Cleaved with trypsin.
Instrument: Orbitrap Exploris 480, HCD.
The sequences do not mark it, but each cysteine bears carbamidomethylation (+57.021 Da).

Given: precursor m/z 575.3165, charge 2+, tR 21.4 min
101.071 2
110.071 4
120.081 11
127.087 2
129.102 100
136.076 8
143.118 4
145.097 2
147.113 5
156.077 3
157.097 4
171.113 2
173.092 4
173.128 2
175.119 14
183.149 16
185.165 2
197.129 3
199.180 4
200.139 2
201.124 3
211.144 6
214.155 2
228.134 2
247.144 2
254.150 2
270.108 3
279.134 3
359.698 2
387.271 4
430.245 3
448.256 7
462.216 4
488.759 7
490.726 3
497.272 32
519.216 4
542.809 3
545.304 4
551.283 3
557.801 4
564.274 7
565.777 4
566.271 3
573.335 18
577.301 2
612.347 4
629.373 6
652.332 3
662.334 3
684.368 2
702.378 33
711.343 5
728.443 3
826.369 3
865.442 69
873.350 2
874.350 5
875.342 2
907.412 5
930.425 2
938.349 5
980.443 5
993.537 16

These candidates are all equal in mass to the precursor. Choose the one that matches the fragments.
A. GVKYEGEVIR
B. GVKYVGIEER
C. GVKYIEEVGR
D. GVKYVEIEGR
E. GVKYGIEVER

The answer is A. Count the b and y ions that match: 10 for A, 7 for B, 7 for C, 7 for D and 7 for E.

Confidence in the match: 0.99
Matched peaks:
ion	m/z
a2+	129.102
immonium Y	136.076
b2+	157.097
y1+	175.119
y3+	387.271
b4-H2O+	430.245
b4+	448.256
y8-NH3++	488.759
y8++	497.272
y5+	573.335
b5+	577.301
y6-H2O+	684.368
y6+	702.378
y7+	865.442
y8+	993.537